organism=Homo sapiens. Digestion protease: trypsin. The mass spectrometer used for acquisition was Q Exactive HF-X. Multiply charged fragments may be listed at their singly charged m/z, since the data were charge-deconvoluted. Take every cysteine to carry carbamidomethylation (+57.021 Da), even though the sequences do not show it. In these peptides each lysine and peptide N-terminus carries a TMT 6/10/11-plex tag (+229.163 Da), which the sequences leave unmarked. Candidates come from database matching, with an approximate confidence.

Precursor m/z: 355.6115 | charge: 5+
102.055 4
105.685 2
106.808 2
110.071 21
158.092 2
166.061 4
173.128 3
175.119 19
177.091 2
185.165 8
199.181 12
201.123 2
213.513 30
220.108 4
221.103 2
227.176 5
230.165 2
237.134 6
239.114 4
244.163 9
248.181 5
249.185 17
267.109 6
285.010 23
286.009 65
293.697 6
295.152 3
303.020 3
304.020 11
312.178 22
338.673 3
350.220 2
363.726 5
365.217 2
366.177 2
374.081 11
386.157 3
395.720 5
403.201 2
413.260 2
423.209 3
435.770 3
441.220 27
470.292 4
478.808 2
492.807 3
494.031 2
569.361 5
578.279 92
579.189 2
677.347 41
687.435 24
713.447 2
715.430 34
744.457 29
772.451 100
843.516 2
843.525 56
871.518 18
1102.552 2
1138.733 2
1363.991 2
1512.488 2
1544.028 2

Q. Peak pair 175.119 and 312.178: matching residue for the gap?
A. The residue matching the gap of 137.059 is histidine (H), residue mass 137.059.

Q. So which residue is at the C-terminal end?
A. R, that is, arginine.

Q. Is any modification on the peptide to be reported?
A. No, none.

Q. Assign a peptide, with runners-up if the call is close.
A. RTVEGVLIVHEHR
Estimated probability: 0.99
Other contenders: none found

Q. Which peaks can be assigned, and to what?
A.
* 772.451 = b_5
* 578.279 = y_4
* 843.525 = a_6
* 677.347 = y_5
* 715.430 = b_4
* 744.457 = a_5
* 441.220 = y_3
* 687.435 = a_4
* 312.178 = y_2
* 110.071 = immonium H
* 175.119 = y_1
* 871.518 = b_6
* 199.181 = int. LI-CO
* 244.163 = b_2 2+
* 237.134 = int. VH
* 293.697 = b_3 2+
* 267.109 = int. HE
* 227.176 = int. LI
* 395.720 = y_6 2+
* 569.361 = b_3-NH3
* 102.055 = immonium E
* 470.292 = b_2-NH3
* 239.114 = int. HE-CO
* 173.128 = int. TV-CO
* 295.152 = y_2-NH3
* 492.807 = b_7 2+
* 423.209 = y_3-H2O
* 366.177 = int. VHE
* 350.220 = int. IVH
* 201.123 = int. TV
* 158.092 = y_1-NH3

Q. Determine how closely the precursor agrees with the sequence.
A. Taking 355.6115 as the calculated m/z, the error equals -0.1 ppm.

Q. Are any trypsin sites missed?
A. 1 found, after R1.